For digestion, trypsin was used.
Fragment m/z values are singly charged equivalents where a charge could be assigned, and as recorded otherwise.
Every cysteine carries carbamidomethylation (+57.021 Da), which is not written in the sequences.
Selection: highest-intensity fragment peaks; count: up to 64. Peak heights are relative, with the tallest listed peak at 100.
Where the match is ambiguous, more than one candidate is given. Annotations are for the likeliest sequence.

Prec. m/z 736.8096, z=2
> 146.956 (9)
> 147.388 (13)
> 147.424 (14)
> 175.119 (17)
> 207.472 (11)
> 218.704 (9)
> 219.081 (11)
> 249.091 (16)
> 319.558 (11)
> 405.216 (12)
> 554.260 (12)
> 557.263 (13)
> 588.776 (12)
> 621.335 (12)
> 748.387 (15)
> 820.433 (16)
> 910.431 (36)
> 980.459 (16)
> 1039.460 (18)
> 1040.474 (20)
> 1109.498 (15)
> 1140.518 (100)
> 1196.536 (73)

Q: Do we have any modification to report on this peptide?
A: Yes. Reportable: oxidation on M1.

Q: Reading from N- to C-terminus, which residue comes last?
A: Arginine, symbol R.

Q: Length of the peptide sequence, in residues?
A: Number of residues: 12.

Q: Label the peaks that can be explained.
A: 175.119 y1 +R; 621.335 y5; 820.433 y7 +AQ; 980.459 y8 +C; 1109.498 y9 +E; 1196.536 y10 +S; 249.091 a2

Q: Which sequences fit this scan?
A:
1. M(ox)ESECAQFVAER | confident

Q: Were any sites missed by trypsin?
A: Count: 0.